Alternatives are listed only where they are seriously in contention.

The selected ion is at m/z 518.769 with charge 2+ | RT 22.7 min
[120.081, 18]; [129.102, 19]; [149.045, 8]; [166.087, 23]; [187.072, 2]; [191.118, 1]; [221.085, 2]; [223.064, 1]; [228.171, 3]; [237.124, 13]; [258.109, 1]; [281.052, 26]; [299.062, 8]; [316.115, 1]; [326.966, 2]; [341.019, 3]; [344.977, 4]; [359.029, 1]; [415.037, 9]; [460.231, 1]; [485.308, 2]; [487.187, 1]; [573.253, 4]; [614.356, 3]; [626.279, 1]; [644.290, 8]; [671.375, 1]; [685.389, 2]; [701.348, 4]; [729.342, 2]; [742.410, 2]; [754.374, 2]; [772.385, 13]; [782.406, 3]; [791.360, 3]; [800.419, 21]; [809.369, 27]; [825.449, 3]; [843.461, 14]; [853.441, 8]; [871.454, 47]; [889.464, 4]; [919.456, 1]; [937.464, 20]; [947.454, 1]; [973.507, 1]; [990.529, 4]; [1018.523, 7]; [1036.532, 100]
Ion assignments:
166.087  y1
237.124  y2
809.369  y7
937.464  y8
228.171  b2
485.308  b4
614.356  b5
671.375  b6
800.419  b7
871.454  b8
791.360  y7-H2O
919.456  y8-H2O
460.231  y8-H2O++
782.406  b7-H2O
853.441  b8-H2O
843.461  a8
1036.532  precursor
187.072  int(EG)
258.109  int(GEA)
316.115  int(EEG)
120.081  immonium F
Peptide candidates:
  VKKEEGEAF: confident
Molecular formula: C46H73N11O16 | Source protein: Ras-related protein Rab-2A (RAB2A, P61019) | Protein positions: 129-137 | Taxon: Homo sapiens | Observed mass: 1035.523 Da | Residues whose order the peaks leave open: K3-E4

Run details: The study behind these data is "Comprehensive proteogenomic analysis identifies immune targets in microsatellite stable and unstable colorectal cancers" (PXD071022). Species sampled: Homo sapiens. Recorded for this sample: material: primary tumor tissue (colon); clinical group: colorectal adenocarcinoma; extract: HLA class I peptides (W6/32 immunoprecipitation). These are peptides measured without any protease digest. The mass spectrometer used for acquisition was Orbitrap Ascend.